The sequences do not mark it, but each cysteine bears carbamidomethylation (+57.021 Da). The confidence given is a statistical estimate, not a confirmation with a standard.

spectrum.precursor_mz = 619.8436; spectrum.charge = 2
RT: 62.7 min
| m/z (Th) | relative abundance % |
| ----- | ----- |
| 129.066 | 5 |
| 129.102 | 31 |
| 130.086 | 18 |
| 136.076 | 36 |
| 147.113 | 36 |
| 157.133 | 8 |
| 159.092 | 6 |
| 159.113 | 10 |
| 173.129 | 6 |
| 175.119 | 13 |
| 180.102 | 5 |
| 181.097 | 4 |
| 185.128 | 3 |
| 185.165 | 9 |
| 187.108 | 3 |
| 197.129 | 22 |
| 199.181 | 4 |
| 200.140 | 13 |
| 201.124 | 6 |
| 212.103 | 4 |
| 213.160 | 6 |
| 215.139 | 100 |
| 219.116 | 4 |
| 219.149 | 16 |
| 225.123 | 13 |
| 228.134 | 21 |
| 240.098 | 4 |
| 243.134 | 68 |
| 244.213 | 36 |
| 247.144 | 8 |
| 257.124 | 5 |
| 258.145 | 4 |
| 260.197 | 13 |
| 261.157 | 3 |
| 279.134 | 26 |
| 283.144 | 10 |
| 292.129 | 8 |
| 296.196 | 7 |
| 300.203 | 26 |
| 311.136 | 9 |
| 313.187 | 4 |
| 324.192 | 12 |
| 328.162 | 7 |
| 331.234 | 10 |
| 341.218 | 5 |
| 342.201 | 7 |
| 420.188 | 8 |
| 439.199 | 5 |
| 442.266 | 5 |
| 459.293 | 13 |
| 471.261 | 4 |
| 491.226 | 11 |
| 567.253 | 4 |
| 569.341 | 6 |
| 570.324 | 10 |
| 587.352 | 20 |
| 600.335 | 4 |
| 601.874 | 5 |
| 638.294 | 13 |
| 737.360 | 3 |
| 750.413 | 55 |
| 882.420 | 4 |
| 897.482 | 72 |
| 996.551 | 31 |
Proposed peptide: ELVFYQQAIK
Certainty: 0.99
Mods: none | Calculated mass: 1237.6707 Da | Precursor error: +1.6 ppm | Backbone bonds with an ion: 8 of 9 | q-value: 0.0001 | Species: Entamoeba histolytica | Precursor neutral mass: 1237.673 Da
Identified fragments: [(215.139, "a2"), (897.482, "y7"), (243.134, "b2"), (750.413, "y6"), (147.113, "y1"), (136.076, "Y immonium"), (129.102, "y1-H2O"), (996.551, "y8"), (587.352, "y5"), (130.086, "y1-NH3"), (219.149, "int(VF-CO)"), (260.197, "y2"), (225.123, "b2-H2O"), (459.293, "y4"), (324.192, "b3-H2O"), (491.226, "int(YQQA)"), (570.324, "y5-NH3"), (331.234, "y3"), (185.165, "int(LV-CO)"), (157.133, "int(AI-CO)"), (292.129, "int(YQ)"), (420.188, "int(YQQ)"), (247.144, "int(VF)"), (328.162, "int(QQA)"), (342.201, "b3"), (213.160, "int(LV)"), (257.124, "int(QQ)"), (442.266, "y4-NH3"), (439.199, "int(FYQ)"), (567.253, "int(FYQQ)"), (471.261, "b4-H2O"), (313.187, "int(QAI)"), (185.128, "int(AI)")]

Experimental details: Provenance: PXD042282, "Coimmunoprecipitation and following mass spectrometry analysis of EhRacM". The sample analysed here came from Entamoeba histolytica HM-1:IMSS. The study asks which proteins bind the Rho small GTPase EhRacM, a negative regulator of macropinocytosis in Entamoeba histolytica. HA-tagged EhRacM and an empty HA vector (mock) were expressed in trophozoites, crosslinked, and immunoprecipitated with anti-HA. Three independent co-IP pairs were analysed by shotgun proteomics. Protein cleavage by trypsin. Tandem mass spectra were obtained on Orbitrap Fusion Lumos.